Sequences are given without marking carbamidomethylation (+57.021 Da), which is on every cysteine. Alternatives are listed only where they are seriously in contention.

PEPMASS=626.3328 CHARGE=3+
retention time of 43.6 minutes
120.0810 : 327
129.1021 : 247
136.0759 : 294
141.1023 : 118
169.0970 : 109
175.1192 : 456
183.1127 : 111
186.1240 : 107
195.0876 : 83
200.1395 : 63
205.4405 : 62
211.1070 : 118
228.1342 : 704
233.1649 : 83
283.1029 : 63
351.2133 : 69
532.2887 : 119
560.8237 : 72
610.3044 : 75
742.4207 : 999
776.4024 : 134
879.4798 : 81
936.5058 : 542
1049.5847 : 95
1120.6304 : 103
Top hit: INVNGGAMAIGHPLGATGAR
Probability: 90%
Mods: none; Monoisotopic mass: 1875.9737 Da; Precursor error: +1.5 ppm; Explained intensity: 64%; Organism: Arabidopsis thaliana; Neutral mass: 1875.977 Da; Order not fixed by the main ion series: I1-N2, V3-M8, P13-L14, G15-A19
Fragment matches: 175.1192 is y(1), 532.2887 is y(6), 742.4207 is y(8), 879.4798 is y(9), 936.5058 is y(10), 1049.5847 is y(11), 1120.6304 is y(12), 228.1342 is b(2), 211.1070 is b(2)-NH3, 200.1395 is a(2), 195.0876 is internal GH

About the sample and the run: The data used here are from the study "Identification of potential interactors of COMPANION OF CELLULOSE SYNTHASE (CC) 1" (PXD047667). Derived from Arabidopsis thaliana. Sample conditions: material: seedlings; time: 10 days growth; medium: liquid half-strength Murashige and Skoog with 1% sucrose; extract: microsomal fraction, anti-GFP immunoprecipitation. Enzyme used for proteolysis: trypsin. Acquired on Q Exactive HF with HCD.